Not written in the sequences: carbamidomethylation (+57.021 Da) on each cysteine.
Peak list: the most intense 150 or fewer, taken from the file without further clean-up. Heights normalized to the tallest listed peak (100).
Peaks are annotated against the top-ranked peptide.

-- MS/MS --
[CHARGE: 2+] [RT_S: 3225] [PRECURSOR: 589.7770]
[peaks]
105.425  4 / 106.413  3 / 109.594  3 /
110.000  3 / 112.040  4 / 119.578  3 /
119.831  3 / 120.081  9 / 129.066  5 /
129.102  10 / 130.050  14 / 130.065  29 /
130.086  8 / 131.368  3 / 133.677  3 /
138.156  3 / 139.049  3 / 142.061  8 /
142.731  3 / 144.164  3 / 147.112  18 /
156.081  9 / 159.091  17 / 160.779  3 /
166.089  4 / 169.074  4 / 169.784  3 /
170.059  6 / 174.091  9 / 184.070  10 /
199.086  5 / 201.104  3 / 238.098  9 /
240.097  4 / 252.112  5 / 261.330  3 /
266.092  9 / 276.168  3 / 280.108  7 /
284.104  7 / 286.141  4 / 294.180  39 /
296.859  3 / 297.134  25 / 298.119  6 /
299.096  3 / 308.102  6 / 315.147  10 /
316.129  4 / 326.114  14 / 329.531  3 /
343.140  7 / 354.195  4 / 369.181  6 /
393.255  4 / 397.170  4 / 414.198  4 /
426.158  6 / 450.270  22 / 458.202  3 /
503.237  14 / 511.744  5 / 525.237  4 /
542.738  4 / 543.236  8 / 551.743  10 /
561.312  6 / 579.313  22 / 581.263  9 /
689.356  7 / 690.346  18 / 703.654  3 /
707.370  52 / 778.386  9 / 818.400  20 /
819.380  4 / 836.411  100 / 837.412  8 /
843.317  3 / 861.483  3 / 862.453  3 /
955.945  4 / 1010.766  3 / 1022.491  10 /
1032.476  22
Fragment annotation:
836.411 y7
707.370 y6
294.180 y2
450.270 y4
579.313 y5
818.400 y7-H2O
690.346 y6-NH3
147.112 y1
159.091 W immonium
503.237 y8-NH3++
326.114 b2-NH3
129.102 y1-H2O
1022.491 y8
315.147 a2
581.263 parent-NH3++
120.081 F immonium
837.412 y7 isotope
130.086 y1-NH3
343.140 b2
689.356 y6-H2O
298.119 internal-WE-H2O
129.066 a1
414.198 internal-QEGV
316.129 internal-WE
819.380 y7-NH3
286.141 internal-EGV
276.168 y2-H2O
Sequence: [Acetyl]-NWEQEGVFK
Estimated probability: 99%
Modifications: acetylation on the N-terminus
Theoretical neutral mass: 1177.5404 Da
Intensity explained: 56%
Protein's organism: Homo sapiens
Observed mass: 1177.539 Da

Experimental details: Taxon: Homo sapiens. The enzyme used for digestion was trypsin. Note that fragmentation was by HCD.